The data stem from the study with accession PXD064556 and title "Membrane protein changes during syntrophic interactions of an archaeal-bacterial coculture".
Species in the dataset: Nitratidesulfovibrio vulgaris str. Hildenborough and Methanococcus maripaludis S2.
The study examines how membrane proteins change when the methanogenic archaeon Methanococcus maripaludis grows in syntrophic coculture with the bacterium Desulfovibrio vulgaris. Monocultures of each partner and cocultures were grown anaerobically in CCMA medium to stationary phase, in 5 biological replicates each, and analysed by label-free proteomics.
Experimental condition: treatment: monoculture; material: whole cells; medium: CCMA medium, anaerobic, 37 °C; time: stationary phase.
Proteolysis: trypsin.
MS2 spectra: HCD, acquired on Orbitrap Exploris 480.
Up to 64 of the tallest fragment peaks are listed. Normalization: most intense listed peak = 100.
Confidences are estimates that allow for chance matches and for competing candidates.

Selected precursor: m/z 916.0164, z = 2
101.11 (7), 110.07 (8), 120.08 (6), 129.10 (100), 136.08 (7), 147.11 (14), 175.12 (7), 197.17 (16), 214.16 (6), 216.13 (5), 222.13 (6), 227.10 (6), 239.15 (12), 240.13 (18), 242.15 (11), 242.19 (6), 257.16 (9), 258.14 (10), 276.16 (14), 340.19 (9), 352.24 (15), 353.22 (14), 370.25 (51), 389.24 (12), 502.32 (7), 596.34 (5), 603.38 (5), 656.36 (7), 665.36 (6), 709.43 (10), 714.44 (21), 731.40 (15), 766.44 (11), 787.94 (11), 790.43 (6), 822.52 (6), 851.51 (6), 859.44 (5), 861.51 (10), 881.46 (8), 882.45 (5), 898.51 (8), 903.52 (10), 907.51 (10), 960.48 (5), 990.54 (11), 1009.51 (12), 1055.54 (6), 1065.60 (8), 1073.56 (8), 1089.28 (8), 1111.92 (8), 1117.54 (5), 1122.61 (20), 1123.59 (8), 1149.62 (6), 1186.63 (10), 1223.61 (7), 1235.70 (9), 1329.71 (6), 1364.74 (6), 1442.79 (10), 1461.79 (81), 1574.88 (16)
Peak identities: 147.11 y1; 276.16 y2; 389.24 y3; 502.32 y4; 603.38 y5; 766.44 y6; 881.46 y7; 1009.51 y8; 1122.61 y9; 1235.70 y10; 1364.74 y11; 1461.79 y12; 731.40 y12²⁺; 1574.88 y13; 787.94 y13²⁺; 257.16 b2; 370.25 b3; 596.34 b5; 709.43 b6; 822.52 b7; 1065.60 b9; 1329.71 b11; 665.36 b11²⁺; 1442.79 b12; 129.10 y1-H2O; 258.14 y2-H2O; 239.15 b2-H2O; 240.13 b2-NH3; 352.24 b3-H2O; 353.22 b3-NH3; 656.36 b11-H2O²⁺; 101.11 a1; 907.51 p-NH3²⁺; 214.16 internal QL-CO; 227.10 internal PE; 242.15 internal QL; 340.19 internal LPE; 136.08 imm(Y)
Matches:
1. KQLPEILQDYTLIEK | 99%
Formula: C84H139N19O26; Error: +2.4 ppm; Share of listed intensity explained: 74%; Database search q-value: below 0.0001; Protein match: Conserved hypothetical archaeal protein (MMP1223, Q6LXX3); Protein positions: 177-191; Species: Methanococcus maripaludis; Observed mass: 1830.018 Da; Residues whose order the peaks leave open: K1-Q2